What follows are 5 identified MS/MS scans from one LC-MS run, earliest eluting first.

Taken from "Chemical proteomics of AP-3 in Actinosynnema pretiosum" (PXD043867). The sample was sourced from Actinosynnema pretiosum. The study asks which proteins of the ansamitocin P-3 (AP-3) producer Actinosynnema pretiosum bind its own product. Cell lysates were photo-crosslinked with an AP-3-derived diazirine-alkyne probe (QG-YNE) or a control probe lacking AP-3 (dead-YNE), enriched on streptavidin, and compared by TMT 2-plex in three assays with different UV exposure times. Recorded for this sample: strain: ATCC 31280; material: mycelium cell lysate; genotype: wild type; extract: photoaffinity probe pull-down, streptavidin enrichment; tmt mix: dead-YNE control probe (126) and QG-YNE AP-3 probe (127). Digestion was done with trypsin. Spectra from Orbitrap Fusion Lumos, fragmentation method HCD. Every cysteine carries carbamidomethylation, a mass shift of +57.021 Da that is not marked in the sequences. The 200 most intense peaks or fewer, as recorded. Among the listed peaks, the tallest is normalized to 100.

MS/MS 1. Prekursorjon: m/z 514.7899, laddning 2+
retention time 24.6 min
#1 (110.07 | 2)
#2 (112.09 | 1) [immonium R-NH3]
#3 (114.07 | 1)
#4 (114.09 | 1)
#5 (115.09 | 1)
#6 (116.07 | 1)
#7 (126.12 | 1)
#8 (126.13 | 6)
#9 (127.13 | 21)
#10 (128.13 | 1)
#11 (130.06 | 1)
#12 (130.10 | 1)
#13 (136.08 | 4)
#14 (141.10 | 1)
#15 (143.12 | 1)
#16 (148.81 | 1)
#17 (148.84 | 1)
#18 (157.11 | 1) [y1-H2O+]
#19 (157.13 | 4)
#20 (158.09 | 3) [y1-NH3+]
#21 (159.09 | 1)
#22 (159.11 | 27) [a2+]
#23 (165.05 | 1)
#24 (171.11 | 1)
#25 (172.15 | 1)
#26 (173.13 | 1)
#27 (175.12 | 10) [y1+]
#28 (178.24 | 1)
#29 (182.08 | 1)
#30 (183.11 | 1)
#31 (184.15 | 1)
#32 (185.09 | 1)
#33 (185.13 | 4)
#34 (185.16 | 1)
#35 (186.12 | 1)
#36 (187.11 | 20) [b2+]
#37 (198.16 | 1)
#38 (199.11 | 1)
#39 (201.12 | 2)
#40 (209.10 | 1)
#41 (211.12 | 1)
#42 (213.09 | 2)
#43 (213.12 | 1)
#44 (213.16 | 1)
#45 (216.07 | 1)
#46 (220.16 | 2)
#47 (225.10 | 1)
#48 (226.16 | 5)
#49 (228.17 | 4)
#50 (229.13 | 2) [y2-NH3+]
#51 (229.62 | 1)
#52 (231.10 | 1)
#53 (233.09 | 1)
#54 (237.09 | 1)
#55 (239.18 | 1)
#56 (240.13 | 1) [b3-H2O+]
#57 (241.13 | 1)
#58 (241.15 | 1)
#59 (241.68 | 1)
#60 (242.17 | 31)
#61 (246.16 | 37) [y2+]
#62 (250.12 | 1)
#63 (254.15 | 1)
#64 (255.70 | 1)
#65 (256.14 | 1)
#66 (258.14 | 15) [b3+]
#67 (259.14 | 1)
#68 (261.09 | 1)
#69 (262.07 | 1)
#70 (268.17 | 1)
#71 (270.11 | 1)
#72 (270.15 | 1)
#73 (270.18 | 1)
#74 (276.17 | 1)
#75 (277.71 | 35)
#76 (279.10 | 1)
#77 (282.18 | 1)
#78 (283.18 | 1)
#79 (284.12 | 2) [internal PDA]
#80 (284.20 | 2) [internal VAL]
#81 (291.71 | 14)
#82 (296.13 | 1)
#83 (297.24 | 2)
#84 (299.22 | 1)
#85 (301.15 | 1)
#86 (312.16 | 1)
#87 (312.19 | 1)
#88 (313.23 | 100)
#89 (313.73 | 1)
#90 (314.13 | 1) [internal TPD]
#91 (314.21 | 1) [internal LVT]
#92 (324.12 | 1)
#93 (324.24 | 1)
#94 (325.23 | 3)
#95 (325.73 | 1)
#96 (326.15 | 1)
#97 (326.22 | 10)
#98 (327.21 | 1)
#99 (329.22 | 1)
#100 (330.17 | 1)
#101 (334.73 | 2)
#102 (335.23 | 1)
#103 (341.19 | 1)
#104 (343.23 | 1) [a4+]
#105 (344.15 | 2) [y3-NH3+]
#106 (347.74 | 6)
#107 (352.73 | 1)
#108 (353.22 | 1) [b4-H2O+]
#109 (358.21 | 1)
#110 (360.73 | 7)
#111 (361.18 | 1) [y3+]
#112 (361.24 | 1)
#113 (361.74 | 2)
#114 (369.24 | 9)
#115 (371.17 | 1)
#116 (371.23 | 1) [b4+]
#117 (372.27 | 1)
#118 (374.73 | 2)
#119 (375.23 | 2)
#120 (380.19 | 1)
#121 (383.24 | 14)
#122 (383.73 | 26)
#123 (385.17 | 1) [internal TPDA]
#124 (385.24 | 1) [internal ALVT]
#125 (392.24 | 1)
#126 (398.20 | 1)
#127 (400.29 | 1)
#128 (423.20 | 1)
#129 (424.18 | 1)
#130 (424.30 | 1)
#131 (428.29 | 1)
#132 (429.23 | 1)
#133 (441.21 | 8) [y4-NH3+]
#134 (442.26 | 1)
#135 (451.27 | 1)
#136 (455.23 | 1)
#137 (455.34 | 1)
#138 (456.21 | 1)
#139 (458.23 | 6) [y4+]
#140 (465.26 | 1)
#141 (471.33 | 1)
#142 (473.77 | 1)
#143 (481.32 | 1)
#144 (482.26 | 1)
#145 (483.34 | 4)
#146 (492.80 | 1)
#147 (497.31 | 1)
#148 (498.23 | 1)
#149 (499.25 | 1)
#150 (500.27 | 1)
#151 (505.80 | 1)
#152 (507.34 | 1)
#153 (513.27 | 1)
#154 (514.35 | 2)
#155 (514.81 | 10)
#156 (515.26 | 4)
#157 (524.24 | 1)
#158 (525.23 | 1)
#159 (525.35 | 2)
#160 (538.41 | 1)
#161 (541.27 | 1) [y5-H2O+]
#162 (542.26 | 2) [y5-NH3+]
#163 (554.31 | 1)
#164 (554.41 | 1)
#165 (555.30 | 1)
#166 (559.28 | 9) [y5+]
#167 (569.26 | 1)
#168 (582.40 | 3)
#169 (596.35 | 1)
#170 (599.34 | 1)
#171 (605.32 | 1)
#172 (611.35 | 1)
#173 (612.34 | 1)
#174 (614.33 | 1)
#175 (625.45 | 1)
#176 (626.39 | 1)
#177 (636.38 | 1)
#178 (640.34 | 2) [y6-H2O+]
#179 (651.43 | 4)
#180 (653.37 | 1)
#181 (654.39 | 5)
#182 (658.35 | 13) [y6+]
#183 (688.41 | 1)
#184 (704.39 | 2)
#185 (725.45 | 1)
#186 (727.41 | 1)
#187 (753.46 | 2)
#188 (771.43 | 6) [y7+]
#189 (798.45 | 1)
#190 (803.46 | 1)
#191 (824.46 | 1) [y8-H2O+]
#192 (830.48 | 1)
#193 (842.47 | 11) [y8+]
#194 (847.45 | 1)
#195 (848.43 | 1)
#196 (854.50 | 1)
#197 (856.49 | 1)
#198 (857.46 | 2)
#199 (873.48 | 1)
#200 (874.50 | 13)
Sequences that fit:
- SVALVTPDAR, very high, 99%

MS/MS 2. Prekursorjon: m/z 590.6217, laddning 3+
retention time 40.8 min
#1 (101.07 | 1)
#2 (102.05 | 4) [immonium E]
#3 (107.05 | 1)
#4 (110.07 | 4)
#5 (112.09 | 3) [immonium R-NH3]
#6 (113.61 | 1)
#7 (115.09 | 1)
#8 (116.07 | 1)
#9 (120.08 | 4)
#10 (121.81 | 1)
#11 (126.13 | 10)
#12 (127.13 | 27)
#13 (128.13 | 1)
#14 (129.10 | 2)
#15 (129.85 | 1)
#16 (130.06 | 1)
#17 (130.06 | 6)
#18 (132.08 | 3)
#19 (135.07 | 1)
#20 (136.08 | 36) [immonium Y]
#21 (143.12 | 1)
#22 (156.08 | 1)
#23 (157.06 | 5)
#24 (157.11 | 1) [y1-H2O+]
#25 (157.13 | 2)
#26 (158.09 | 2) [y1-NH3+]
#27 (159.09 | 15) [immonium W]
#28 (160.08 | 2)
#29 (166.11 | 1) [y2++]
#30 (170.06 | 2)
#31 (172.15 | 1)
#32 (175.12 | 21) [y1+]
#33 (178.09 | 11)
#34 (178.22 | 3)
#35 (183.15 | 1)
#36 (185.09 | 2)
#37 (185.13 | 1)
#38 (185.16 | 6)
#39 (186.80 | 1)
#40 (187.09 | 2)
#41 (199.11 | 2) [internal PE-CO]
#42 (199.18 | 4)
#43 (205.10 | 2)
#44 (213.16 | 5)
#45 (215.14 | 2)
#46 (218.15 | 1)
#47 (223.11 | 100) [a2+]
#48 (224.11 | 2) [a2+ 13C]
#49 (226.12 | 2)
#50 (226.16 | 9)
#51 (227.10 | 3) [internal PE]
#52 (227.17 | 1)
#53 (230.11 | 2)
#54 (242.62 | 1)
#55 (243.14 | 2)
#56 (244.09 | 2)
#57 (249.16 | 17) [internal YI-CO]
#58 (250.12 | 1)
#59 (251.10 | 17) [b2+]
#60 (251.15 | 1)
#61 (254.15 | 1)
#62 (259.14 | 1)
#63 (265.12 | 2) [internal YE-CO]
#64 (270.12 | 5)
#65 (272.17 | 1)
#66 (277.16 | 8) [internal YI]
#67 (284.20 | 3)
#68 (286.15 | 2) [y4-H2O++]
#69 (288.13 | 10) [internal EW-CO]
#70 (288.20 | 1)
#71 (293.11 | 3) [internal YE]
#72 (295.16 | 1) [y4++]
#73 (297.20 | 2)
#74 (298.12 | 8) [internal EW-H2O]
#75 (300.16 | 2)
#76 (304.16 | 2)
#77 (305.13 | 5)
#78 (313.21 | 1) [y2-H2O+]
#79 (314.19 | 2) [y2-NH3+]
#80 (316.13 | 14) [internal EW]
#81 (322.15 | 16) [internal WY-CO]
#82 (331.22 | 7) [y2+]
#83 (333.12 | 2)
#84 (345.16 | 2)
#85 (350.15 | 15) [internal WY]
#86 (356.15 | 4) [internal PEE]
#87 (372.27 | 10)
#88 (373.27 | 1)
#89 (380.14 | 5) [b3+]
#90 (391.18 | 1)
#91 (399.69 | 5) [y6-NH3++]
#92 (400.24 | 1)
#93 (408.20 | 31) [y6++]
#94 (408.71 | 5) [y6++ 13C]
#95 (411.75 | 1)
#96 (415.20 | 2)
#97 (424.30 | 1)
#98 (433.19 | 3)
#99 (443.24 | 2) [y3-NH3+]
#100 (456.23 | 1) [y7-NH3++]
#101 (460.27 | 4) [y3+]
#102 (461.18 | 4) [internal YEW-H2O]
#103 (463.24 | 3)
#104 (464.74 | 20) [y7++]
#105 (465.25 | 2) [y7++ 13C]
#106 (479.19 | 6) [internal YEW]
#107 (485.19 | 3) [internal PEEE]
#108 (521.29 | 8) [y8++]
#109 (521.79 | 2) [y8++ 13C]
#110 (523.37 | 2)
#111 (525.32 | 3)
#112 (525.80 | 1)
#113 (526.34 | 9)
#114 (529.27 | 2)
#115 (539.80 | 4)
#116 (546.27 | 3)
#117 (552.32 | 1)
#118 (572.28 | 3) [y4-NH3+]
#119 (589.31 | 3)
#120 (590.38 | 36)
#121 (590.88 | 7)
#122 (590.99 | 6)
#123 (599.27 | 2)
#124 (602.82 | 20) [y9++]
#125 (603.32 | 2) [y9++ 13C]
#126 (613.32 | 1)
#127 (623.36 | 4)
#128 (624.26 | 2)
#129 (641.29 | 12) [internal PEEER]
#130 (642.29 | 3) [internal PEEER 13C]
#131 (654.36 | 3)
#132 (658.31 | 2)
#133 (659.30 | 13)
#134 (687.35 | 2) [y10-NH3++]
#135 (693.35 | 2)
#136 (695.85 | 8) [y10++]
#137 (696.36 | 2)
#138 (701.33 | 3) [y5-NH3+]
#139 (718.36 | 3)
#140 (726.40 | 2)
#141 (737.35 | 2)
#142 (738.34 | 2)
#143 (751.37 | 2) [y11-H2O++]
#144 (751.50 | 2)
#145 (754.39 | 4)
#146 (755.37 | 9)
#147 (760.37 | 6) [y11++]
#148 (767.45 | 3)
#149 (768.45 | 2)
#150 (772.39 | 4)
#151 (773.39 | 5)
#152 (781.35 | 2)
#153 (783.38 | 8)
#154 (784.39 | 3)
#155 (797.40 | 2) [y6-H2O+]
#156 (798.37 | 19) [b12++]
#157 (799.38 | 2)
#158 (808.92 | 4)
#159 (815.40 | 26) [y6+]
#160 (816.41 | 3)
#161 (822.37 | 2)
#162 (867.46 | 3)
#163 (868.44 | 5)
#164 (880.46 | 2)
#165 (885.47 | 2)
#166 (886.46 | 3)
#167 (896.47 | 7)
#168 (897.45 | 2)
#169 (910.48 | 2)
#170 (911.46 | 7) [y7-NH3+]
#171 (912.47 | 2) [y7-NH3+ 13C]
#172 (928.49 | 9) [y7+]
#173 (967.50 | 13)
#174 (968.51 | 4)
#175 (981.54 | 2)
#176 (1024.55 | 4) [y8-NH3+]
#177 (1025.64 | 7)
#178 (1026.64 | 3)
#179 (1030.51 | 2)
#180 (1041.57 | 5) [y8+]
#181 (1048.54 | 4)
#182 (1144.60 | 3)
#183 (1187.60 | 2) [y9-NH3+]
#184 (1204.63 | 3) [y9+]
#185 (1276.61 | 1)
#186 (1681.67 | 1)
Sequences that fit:
- SYEWYILPEEERR, very high, 99%

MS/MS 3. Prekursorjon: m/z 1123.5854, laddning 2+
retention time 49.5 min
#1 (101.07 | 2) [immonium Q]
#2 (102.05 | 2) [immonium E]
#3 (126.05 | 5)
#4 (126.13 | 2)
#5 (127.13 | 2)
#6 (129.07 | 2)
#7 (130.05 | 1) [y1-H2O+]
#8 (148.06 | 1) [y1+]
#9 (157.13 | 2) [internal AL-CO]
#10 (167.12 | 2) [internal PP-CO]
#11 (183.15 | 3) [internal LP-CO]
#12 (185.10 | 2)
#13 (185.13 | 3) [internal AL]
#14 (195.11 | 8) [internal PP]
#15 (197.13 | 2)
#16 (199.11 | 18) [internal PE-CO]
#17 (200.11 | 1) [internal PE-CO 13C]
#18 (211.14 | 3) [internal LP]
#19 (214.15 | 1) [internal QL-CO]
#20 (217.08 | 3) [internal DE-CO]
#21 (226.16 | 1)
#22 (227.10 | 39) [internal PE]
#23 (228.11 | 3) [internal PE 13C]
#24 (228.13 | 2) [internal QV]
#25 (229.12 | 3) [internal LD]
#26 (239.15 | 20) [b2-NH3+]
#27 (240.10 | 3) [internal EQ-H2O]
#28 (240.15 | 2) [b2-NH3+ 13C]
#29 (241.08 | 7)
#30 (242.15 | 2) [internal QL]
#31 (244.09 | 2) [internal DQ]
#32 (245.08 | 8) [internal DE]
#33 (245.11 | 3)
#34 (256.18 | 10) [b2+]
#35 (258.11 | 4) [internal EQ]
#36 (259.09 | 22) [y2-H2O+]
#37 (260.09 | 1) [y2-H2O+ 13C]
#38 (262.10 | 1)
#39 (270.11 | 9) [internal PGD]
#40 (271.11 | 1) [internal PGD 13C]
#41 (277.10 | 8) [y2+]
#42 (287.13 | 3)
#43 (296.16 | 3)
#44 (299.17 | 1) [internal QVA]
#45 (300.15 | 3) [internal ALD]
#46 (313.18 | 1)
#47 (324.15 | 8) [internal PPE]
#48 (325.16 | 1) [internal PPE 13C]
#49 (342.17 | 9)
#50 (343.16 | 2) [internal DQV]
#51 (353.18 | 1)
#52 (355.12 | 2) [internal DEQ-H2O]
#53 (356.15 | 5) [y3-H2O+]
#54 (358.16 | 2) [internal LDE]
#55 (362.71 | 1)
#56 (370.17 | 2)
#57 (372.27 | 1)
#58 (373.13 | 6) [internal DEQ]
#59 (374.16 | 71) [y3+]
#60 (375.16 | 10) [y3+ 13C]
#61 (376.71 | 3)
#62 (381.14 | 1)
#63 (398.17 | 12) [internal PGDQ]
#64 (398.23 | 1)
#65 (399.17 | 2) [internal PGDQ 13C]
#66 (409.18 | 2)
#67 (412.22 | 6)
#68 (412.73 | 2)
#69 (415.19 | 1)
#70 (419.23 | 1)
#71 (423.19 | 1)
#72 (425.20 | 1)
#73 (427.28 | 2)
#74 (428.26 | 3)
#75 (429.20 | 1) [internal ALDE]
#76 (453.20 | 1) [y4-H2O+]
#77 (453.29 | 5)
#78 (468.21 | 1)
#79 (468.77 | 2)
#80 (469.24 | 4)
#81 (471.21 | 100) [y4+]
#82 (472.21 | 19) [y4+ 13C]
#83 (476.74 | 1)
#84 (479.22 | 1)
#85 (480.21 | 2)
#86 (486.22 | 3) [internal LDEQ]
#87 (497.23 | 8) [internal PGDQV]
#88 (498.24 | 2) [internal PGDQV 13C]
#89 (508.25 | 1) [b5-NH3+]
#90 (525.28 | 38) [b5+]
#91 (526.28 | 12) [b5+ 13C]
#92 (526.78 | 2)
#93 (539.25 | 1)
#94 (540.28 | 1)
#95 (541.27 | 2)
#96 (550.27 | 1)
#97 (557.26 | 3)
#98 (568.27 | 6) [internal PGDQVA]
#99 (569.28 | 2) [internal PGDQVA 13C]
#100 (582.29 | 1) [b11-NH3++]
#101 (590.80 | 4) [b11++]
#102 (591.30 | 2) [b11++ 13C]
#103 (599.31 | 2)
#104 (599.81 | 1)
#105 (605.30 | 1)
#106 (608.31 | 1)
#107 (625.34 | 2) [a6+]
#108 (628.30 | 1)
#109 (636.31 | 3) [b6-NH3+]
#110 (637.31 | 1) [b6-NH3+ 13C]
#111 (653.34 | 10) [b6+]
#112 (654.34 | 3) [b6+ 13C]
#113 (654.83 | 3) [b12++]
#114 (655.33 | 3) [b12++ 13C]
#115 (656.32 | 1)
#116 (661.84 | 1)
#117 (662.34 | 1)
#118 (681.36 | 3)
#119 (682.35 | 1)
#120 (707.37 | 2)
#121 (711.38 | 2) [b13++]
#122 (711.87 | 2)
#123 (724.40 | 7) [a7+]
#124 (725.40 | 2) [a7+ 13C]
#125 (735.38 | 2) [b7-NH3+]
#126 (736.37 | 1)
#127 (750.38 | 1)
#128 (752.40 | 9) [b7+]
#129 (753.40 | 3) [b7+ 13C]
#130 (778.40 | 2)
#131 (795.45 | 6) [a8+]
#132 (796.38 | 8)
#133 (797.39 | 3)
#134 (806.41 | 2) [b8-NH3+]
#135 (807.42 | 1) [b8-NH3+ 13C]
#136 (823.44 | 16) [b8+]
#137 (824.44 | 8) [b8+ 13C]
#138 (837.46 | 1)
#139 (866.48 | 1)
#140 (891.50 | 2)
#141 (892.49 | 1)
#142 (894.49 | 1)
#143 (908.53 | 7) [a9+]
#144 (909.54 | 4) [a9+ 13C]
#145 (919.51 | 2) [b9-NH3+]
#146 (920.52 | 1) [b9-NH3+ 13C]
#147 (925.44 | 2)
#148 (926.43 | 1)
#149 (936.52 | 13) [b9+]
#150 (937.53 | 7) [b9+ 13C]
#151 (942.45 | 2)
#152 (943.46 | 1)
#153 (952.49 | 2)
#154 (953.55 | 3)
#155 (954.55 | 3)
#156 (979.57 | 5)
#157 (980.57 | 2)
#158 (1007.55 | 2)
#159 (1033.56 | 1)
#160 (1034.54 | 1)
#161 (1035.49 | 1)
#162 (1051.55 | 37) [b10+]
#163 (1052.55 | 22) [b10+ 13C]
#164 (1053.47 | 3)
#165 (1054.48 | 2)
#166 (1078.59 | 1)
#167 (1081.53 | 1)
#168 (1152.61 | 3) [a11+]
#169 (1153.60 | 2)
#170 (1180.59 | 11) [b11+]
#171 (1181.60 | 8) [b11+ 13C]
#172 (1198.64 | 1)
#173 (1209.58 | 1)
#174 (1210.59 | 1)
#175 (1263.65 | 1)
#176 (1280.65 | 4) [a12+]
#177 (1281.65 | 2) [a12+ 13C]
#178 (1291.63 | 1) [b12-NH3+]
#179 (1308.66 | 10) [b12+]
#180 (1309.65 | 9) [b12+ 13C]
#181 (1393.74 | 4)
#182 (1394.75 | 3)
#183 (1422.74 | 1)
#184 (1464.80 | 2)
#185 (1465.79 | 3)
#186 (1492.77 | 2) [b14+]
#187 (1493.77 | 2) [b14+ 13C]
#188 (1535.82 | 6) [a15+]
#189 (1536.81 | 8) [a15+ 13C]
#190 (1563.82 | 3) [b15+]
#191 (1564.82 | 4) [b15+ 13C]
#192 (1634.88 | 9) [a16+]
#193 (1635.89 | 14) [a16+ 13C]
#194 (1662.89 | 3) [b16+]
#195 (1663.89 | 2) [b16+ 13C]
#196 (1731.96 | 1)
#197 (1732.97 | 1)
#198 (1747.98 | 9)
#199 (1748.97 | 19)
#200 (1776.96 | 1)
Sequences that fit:
- VRPGDQVALDEQLAAVLPPEE, very high, 99%

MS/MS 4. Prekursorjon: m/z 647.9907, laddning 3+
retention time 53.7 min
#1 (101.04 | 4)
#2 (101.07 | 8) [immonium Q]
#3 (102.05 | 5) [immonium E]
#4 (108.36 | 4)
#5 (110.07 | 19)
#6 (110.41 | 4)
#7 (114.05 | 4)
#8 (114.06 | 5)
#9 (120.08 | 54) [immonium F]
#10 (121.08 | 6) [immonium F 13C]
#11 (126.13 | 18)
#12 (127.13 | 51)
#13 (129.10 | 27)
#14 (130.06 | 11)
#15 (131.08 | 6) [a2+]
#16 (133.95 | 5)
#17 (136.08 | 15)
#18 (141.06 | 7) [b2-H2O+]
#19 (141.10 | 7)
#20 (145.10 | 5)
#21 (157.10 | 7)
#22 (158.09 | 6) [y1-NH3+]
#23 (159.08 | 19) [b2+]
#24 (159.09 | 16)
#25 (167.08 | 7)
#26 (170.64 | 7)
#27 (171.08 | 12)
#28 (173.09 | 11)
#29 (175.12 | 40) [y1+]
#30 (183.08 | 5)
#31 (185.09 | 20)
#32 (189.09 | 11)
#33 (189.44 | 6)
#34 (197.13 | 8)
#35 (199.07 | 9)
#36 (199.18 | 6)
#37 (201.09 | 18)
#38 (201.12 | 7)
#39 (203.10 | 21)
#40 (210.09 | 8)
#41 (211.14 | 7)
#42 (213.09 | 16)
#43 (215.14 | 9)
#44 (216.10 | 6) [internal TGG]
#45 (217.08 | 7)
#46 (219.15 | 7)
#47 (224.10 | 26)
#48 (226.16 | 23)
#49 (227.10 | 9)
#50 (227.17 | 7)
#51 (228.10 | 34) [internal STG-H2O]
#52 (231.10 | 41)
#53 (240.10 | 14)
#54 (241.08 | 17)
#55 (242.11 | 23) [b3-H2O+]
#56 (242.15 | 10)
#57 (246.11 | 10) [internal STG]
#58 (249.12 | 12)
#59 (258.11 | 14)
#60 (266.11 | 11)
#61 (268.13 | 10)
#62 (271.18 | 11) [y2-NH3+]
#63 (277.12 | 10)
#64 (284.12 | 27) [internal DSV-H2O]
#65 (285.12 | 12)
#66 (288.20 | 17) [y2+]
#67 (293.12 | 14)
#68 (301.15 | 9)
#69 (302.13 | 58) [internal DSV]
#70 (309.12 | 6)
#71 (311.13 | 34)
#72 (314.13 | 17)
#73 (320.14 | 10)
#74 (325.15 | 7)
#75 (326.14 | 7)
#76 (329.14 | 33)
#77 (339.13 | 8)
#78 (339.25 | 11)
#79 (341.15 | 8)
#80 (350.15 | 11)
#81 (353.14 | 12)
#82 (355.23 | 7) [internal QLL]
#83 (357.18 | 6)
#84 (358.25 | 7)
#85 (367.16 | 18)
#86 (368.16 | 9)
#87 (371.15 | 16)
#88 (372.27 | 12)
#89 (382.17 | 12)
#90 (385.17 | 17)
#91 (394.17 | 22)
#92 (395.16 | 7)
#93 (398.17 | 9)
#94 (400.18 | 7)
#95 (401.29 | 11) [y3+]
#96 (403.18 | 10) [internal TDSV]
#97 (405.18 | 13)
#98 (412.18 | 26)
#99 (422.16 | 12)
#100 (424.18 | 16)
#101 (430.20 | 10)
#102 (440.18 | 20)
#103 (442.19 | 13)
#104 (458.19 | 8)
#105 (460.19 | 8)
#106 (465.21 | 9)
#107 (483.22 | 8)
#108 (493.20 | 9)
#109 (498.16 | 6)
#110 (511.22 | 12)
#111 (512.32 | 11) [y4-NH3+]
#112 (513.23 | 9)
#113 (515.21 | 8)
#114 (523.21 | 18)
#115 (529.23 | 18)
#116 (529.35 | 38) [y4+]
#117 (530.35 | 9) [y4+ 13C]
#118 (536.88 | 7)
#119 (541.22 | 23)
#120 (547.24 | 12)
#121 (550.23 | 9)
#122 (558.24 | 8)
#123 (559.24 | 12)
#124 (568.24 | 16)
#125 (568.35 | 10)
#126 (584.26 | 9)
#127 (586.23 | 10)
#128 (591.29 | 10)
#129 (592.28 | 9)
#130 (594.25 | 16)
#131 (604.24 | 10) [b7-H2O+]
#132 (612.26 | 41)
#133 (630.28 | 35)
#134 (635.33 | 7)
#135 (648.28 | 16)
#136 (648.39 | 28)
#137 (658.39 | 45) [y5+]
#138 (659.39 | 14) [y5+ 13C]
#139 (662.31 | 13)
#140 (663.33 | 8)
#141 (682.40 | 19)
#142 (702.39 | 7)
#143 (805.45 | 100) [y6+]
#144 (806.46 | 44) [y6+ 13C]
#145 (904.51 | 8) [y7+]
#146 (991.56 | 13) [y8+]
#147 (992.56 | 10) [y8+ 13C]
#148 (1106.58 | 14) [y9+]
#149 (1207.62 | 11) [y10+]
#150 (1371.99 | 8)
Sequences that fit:
- ASTGGM(ox)TLTDSVFEQLLR, very high, 99%

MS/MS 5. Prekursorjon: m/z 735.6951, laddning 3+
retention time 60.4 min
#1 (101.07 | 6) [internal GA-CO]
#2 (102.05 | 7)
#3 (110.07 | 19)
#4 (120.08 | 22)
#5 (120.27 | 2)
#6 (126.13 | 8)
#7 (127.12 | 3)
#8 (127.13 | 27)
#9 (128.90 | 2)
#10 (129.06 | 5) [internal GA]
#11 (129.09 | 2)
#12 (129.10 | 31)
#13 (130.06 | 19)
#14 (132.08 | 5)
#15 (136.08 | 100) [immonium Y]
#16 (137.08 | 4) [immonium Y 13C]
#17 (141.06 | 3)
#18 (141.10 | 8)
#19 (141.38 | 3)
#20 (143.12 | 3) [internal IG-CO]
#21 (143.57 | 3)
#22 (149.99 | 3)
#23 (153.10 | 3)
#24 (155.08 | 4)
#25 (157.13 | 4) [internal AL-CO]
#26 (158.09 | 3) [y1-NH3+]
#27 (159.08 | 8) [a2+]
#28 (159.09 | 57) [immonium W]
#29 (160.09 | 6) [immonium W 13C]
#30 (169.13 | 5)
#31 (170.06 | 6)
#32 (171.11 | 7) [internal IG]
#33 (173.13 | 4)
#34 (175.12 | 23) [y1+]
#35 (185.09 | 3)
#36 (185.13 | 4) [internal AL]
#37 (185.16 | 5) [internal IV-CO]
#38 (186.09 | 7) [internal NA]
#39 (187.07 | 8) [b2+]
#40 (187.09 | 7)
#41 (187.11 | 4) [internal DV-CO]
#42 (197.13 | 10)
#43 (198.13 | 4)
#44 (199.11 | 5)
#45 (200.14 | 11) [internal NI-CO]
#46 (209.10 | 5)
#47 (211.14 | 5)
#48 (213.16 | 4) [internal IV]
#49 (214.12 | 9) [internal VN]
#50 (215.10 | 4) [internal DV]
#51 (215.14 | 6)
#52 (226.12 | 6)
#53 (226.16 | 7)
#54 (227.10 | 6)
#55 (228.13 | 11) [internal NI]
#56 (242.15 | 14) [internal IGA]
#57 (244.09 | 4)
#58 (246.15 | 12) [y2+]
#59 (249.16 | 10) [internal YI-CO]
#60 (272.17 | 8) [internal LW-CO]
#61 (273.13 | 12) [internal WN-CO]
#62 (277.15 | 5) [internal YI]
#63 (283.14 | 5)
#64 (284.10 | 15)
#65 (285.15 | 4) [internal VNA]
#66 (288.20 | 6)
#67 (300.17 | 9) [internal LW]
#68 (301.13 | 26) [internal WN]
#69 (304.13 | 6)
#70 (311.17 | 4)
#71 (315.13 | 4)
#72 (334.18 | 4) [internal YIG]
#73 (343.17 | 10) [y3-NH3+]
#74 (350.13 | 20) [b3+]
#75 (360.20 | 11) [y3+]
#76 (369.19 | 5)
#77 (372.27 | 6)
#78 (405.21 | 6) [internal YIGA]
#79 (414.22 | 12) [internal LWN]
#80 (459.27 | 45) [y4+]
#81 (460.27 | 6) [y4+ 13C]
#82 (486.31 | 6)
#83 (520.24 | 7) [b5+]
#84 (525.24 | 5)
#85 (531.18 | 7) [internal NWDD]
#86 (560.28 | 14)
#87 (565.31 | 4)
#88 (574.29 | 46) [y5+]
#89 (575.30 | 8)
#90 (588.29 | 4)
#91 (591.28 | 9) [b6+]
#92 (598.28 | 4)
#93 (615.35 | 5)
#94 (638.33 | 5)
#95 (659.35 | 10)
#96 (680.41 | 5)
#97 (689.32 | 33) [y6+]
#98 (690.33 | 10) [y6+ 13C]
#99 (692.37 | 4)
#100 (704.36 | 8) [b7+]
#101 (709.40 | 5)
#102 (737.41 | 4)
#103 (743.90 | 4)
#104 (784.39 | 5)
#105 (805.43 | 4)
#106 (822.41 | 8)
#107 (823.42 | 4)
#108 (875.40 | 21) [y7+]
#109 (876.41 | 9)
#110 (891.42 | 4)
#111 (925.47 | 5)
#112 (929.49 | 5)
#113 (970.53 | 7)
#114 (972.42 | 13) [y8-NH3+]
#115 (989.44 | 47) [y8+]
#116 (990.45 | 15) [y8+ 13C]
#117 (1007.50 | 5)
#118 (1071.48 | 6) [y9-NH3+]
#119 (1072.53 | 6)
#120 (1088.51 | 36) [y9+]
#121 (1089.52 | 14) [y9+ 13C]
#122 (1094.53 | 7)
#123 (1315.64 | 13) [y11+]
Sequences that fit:
- ADYIGALWNIVNWDDVNAR, very high, 99%